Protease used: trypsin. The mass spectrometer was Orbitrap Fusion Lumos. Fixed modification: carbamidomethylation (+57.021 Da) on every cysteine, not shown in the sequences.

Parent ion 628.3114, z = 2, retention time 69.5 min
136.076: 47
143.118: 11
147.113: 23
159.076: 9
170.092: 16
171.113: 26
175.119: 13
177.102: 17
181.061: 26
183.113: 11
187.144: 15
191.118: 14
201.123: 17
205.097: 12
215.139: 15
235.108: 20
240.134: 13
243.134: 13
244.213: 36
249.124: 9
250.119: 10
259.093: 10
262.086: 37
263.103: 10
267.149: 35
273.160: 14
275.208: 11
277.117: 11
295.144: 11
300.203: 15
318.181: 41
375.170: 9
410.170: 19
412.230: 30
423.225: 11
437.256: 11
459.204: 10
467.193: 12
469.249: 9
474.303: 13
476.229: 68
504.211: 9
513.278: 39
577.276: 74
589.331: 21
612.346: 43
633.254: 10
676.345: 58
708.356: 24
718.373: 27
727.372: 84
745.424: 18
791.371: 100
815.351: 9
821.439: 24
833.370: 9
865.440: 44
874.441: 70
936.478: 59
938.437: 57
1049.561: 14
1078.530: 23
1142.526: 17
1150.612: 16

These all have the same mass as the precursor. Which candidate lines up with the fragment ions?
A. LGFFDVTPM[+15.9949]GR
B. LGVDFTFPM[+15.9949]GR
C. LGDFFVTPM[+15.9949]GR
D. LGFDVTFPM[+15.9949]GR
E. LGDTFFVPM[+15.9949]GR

A, namely LGFFDVTPM[+15.9949]GR. Matched b and y ions stand at 9 for A, 4 for B, 6 for C, 6 for D and 4 for E.

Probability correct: 0.99
Labelled peaks: {"a2": 143.118, "b2": 171.113, "y1": 175.119, "b3": 318.181, "internal FFD": 410.170, "y4-CH4SO": 412.230, "y4-NH3": 459.204, "internal GFFD": 467.193, "y4": 476.229, "y5-CH4SO": 513.278, "y5": 577.276, "y6-CH4SO": 612.346, "y6": 676.345, "y7-CH4SO": 727.372, "y7": 791.371, "y8-CH4SO": 874.441, "y8": 938.437, "y10-CH4SO": 1078.530, "y10": 1142.526}
Looks chimeric with: NM[+15.9949]LEEVTIAFEDAQKK/3 at m/z 627.98, with y1 147.113, b2 262.086, y2 275.208, b3 375.170, y4 474.303, b4 504.211, y5 589.331, b5 633.254, y6 718.373, b7 833.370, y7 865.440, y8 936.478, y9 1049.561, y10 1150.612